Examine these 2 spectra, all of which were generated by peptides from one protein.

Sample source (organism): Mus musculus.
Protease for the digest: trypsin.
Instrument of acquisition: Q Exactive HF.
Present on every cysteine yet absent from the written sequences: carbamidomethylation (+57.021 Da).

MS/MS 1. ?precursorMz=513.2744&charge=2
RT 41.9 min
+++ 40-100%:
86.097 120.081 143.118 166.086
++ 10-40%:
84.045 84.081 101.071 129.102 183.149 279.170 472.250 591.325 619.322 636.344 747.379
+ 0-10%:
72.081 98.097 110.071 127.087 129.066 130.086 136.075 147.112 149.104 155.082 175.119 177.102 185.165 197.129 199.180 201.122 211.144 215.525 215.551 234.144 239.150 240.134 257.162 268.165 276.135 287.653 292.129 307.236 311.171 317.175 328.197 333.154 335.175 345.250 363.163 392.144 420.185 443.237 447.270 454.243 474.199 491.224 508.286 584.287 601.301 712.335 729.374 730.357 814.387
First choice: KQASGFQLF
Estimated confidence: 99%
Alternative assignments: none
Annotation: 166.086 -> y1, 279.170 -> y2, 257.162 -> b2, 328.197 -> b3, 472.250 -> b5, 619.322 -> b6, 747.379 -> b7, 239.150 -> b2-H2O, 240.134 -> b2-NH3, 311.171 -> b3-NH3, 454.243 -> b5-H2O, 601.301 -> b6-H2O, 729.374 -> b7-H2O, 730.357 -> b7-NH3, 591.325 -> a6, 276.135 -> internal FQ, 292.129 -> internal SGF, 333.154 -> internal GFQ, 420.185 -> internal SGFQ, 84.045 -> immonium Q-NH3, 84.081 -> immonium K-NH3, 86.097 -> immonium L/I, 101.071 -> immonium Q, 120.081 -> immonium F

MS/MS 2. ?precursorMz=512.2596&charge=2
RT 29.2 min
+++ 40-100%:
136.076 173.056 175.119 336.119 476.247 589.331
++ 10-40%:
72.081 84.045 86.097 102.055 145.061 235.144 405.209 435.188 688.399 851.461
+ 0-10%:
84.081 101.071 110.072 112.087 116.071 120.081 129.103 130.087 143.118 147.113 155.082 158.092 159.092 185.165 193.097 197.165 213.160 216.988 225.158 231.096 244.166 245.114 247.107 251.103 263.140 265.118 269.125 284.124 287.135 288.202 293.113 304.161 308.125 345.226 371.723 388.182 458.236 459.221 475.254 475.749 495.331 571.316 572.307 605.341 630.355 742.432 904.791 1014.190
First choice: (carb)-EYVIATER
Estimated confidence: 90%
Alternative assignments: none
Annotation: 175.119 -> y1, 304.161 -> y2, 405.209 -> y3, 476.247 -> y4, 589.331 -> y5, 688.399 -> y6, 851.461 -> y7, 173.056 -> b1, 336.119 -> b2, 435.188 -> b3, 158.092 -> y1-NH3, 287.135 -> y2-NH3, 388.182 -> y3-NH3, 458.236 -> y4-H2O, 459.221 -> y4-NH3, 571.316 -> y5-H2O, 572.307 -> y5-NH3, 145.061 -> a1, 308.125 -> a2, 185.165 -> internal VI-CO, 213.160 -> internal VI, 231.096 -> internal TE, 235.144 -> internal YV-CO, 263.140 -> internal YV, 72.081 -> immonium V, 84.045 -> immonium E-H2O, 86.097 -> immonium L/I, 102.055 -> immonium E, 112.087 -> immonium R-NH3, 136.076 -> immonium Y

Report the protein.
Lactotransferrin (Ltf, P08071).

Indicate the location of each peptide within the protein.
KQASGFQLF (299-307), EYVIATER (682-689).

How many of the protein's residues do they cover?
17 of the 707 residues, or 2%.